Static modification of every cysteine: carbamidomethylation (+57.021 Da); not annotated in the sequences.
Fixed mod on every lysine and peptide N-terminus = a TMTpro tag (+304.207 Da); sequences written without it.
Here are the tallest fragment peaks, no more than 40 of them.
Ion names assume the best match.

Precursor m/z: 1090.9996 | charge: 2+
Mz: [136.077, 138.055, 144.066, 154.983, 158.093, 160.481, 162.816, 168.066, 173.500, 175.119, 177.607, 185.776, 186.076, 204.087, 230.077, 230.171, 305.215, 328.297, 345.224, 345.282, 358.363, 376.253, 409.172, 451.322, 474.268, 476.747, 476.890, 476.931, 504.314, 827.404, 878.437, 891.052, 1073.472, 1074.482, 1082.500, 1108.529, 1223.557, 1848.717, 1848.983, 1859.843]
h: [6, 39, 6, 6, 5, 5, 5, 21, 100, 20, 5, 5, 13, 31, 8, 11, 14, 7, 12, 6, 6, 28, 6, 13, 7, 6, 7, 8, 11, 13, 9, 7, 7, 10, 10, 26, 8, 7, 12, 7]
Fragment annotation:
b1	376.253
y9	1108.529
y1	175.119
tag ion	305.215
b4	827.404
y3	345.224
b2	504.314
precursor-NH3++	1082.500
y7	878.437
y10	1223.557
b6	1073.472
y4	474.268
imm(Y)	136.077
y1-NH3	158.093
Possible sequences: {"AQCYMDTEQFEEAVR": "99%"}
Modified residues: only the fixed ones | Calculated monoisotopic mass: 2179.9839 Da | Precursor mass error: +0.3 ppm | Share of listed intensity explained: 33% | Backbone bonds with an ion: 9 of 14 | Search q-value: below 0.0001 | Species: Mus musculus | Measured neutral mass: 2179.985 Da | Order taken from the database: C3-Y4, T7-E8, Q9-E11, A13-V14

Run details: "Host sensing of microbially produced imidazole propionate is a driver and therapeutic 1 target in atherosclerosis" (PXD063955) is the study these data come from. The sample originates from Mus musculus. Cleavage enzyme: trypsin. Spectra were acquired by HCD fragmentation; the instrument was Orbitrap Fusion.